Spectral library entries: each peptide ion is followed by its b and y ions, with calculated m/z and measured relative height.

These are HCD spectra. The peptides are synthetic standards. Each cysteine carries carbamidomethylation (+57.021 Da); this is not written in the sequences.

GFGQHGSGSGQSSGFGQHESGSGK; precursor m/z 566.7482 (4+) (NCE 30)
632.7812 100% y13++
589.2653 60% y12++
545.7493 44% y11++
687.2986 37% y22+++
687.6196 35% b22+++
443.7043 22% y9++
701.3213 21% y7
517.2385 19% y10++
872.3646 17% b10
205.0972 16% b2
815.3431 16% b9
351.1643 15% y7++
625.6052 14% y20+++
500.7152 14% b11++
886.4013 13% y9
564.2624 13% y6
147.1128 12% y1
435.2198 12% y5
728.3110 12% b8
527.2361 11% b5
725.3213 11% y15++
1000.4232 11% b11
797.3480 8% y17++
544.2312 7% b12++
422.1899 5% y13+++
408.1752 4% b9++
204.1343 4% y2
364.1686 4% y11+++

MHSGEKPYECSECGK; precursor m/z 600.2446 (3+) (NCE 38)
269.1067 100% b2
364.1649 42% y3
1129.4288 39% y9
740.2702 22% y6
204.1343 19% y2
580.2396 18% y5
869.3128 18% y7
1032.3761 12% y8
147.1128 10% y1
565.2181 8% y9++
493.2075 8% y4
356.1387 8% b3
765.8136 7% y13++
629.2656 6% y10++
542.2028 5% b5
384.1789 3% b7++
670.2977 2% b6
834.3431 2% y14++
413.1602 2% b4
1257.5238 2% y10
530.2318 1% b9++
370.6387 1% y6++
207.0837 1% b4++
610.2472 1% b10++
1443.5879 1% y12
465.7105 1% b8++
653.7632 1% b11++
718.2845 1% b12++
1530.6199 1% y13

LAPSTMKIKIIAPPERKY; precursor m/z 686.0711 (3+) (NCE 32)
789.4254 100% y6
395.2163 63% y6++
860.4625 42% y7
542.3334 29% b10++
692.3726 29% y5
936.5424 29% y16++
185.1284 20% b2
973.5466 20% y8
1083.6594 12% b10
430.7349 9% y7++
888.0161 9% y15++
1086.6306 8% y9
182.0812 8% y1
485.7914 7% b9++
844.5000 6% y14++
466.2773 4% y3
970.5754 4% b9
1327.8097 3% y11
728.4559 3% y12++
346.6899 3% y5++
842.4804 3% b8
793.9762 3% y13++
543.8190 3% y9++
972.0610 3% y17++
729.3964 2% b7
595.3198 2% y4
487.2769 2% y8++
1267.7806 2% b12
310.1761 2% y2

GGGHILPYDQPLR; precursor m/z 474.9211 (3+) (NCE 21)
385.2558 100% y3
535.2987 56% b6
316.6794 44% b7++
628.3413 42% y5
513.3143 29% y4
455.7245 29% b9++
444.7323 27% y7++
398.2110 16% b8++
193.1315 15% y3++
795.4148 14% b8
519.7538 13% b10++
422.2146 9% b5
314.6743 9% y5++
910.4418 9% b9
632.3515 8% b7
175.1190 7% y1
791.4046 6% y6
257.1608 3% y4++
1038.5004 3% b10
288.2030 3% y2
268.1530 3% b6++
888.4574 2% y7
309.1306 2% b4
501.2744 1% y8++
568.2802 1% b11++
654.8566 1% y11++
115.0502 1% b2
396.2060 1% y6++
624.8222 1% b12++
626.3458 1% y10++

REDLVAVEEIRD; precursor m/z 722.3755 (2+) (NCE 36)
403.2299 100% y3
401.1779 100% b3
1041.5211 95% b9
1043.5731 87% y9
912.4785 54% b8
684.3675 52% b6
655.8568 36% b11++
783.4359 34% b7
831.4207 33% y7
930.4891 28% y8
1158.6001 25% y10
532.2725 24% y4
613.3304 24% b5
1287.6427 19% y11
514.2620 18% b4
286.1510 14% b2
1154.6052 13% b10
760.3835 10% y6
290.1459 9% y2
661.3151 9% y5
392.2216 6% b7++
342.6874 5% b6++
456.7429 5% b8++
134.0448 1% y1

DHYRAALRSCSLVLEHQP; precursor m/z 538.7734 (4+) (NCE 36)
765.3857 100% b13++
715.8515 75% b12++
659.3094 70% b11++
116.0706 68% y1
886.4490 67% b15++
821.9277 47% b14++
253.0931 36% b2
439.8754 14% b11+++
615.7935 11% b10++
636.9881 11% b16+++
623.3148 11% y5
381.1881 11% y3
286.6324 9% b4++
722.3832 9% y6
410.8647 7% b10+++
535.7781 6% b9++
477.5701 6% b12+++
244.1292 5% y2
416.1565 5% b3

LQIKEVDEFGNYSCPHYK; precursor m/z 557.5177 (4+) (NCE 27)
242.1499 100% b2
544.2878 95% y4
662.6403 73% y16+++
791.3505 63% y6
563.2427 58% y9++
147.1128 54% y1
704.3185 48% y5
636.7770 33% y10++
955.5095 31% b8
705.3264 31% y17+++
477.7105 30% y7++
624.9456 28% y15+++
310.1761 20% y2
534.7320 20% y8++
413.7371 18% b7++
872.8672 17% y14++
694.3193 17% b17+++
954.4138 15% y7
424.8537 15% y10+++
447.2350 15% y3
758.8117 14% y12++
352.6629 12% y5++

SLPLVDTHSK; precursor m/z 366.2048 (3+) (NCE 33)
147.1128 100% y1
686.3468 78% y6
472.2514 57% y4
587.2784 53% y5
799.4308 48% y7
201.1234 33% b2
371.2037 28% y3
234.1448 26% y2
236.6293 14% y4++
510.3286 11% b5
186.1055 10% y3++
448.7455 8% y8++
343.6770 8% y6++
625.3555 6% b6